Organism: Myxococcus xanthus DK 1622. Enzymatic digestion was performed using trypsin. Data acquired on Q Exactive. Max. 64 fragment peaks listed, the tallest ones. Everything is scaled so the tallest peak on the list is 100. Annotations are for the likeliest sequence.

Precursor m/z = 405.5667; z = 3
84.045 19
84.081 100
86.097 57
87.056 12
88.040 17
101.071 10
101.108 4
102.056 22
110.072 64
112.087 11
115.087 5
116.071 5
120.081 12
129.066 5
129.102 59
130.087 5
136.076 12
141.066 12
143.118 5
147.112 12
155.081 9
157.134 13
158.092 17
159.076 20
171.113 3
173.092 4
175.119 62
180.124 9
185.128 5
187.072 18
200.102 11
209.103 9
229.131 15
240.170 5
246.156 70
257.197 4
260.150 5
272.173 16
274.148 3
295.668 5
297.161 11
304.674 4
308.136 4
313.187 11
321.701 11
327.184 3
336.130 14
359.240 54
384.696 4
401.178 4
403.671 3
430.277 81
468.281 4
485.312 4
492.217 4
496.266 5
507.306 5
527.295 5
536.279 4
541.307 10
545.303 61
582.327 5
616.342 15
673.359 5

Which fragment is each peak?
175.119 is y1, 246.156 is y2, 359.240 is y3, 180.124 is y3²⁺, 430.277 is y4, 545.303 is y5, 616.342 is y6, 257.197 is b2, 129.102 is b2²⁺, 485.312 is b4, 158.092 is y1-NH3, 229.131 is y2-NH3, 527.295 is y5-H2O, 240.170 is b2-NH3, 468.281 is b4-NH3, 582.327 is b5-NH3, 327.184 is b6-NH3²⁺, 384.696 is b7-NH3²⁺, 101.108 is a1, 157.134 is int. AL-CO, 159.076 is int. AD-CO, 185.128 is int. AL, 187.072 is int. AD, 84.045 is imm(E-H2O), 84.081 is imm(K-NH3), 86.097 is imm(L/I), 87.056 is imm(N), 88.040 is imm(D), 102.056 is imm(E), 112.087 is imm(R-NH3)

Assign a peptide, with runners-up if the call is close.
KKVENADALAR 99%

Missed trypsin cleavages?
missed=2; after K1 and K2.